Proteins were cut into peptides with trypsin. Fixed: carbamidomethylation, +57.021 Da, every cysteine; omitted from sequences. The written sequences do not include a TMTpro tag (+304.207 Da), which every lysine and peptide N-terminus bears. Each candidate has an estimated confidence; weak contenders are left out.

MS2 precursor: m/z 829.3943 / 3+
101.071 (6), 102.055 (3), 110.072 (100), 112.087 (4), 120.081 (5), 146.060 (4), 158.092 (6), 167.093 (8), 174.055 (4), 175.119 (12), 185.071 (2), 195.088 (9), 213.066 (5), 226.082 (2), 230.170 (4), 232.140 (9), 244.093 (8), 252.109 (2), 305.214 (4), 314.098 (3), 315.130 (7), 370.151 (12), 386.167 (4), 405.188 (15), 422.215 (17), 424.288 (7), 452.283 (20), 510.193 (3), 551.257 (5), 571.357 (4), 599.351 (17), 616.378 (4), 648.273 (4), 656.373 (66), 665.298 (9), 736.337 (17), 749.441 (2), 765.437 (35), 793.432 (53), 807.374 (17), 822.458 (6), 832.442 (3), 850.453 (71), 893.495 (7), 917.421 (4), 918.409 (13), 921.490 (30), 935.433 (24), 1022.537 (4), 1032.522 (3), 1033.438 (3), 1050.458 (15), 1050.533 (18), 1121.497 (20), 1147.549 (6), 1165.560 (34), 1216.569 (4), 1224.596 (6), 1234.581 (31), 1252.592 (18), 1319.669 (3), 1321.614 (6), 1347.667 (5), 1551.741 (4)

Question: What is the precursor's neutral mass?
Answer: Using (m/z − 1.00728) × 3, the mass is 2485.161 Da.

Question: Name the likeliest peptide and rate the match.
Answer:
- FFGHGAEDSLADQAANEW(+3.99)GR | 90%

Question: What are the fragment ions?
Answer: 110.07: immonium H, 850.45: b5, 656.37: b3, 793.43: b4, 765.44: a4, 1165.56: b8, 1234.58: y11, 921.49: b6, 935.43: y8, 452.28: b1, 1121.50: y10, 1050.53: b7, 1252.59: b9, 736.34: y6, 807.37: y7, 422.22: y3, 599.35: b2, 1050.46: y9, 405.19: y3-17, 918.41: y8-17, 175.12: y1, 195.09: int. GH, 665.30: y5, 232.14: y2, 244.09: int. DQ, 167.09: int. GH-28, 424.29: a1, 315.13: int. ADQ, 893.50: a6, 1321.61: y12, 1147.55: b8-18, 822.46: a5, 1224.60: a9, 158.09: y1-17, 101.07: immonium Q, 551.26: y4, 120.08: immonium F, 1347.67: b10-18, 1551.74: b12, 1022.54: a7, 1216.57: y11-18, 386.17: int. ADQA, 112.09: immonium R-17, 917.42: y8-18, 648.27: y5-17, 571.36: a2, 305.21: whole tag, 1032.52: b7-18, 832.44: b5-18, 102.06: immonium E, 1033.44: y9-17, 252.11: int. GHG

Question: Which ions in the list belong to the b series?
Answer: b1, b2, b3, b4, b5, b6, b7, b8, b9 and b12.

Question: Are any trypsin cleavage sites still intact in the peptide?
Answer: No missed cleavages.

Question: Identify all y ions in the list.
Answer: y1, y2, y3, y4, y5, y6, y7, y8, y9, y10, y11 and y12.

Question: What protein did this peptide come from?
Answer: Serum amyloid A-1 protein (SAA1, P0DJI8), residues 86 to 105.